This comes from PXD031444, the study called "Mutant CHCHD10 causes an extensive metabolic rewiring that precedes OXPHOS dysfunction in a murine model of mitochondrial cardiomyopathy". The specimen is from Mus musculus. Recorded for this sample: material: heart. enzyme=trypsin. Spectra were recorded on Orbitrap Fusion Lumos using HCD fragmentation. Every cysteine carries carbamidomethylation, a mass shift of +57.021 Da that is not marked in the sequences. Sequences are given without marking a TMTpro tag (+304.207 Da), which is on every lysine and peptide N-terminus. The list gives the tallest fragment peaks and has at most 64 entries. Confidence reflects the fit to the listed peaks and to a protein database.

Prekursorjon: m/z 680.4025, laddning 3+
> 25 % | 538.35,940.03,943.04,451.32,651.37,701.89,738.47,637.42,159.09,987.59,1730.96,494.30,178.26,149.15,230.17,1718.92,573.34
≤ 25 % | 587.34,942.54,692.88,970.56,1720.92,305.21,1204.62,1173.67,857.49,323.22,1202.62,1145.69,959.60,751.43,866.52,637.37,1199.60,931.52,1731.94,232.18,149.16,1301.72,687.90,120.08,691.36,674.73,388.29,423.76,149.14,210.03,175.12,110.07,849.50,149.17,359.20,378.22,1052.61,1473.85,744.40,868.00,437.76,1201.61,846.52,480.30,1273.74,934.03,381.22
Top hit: ERNGILWQTVSK - 98%
PTMs: only the fixed ones
Formula: C79[13C]14H153N21[15N]4O25
Error: +1.8 ppm
Bond coverage: 8 of 11
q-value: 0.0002
Order not fixed by the main ion series: E1-G4
Labelled peaks: y2 (538.35), y1 (451.32), b8++ (651.37), b9++ (701.89), y4 (738.47), y3 (637.42), imm(W) (159.09), b6 (987.59), b6++ (494.30), b7++ (587.34), b9-H2O++ (692.88), b6-NH3 (970.56), cleaved tag (305.21), b7 (1173.67), b5-NH3 (857.49), a6 (959.60), b10++ (751.43), y5 (866.52), precursor-NH3+++ (674.73), y5-NH3 (849.50), y6 (1052.61), b4-NH3 (744.40), b5++ (437.76), b4++ (381.22)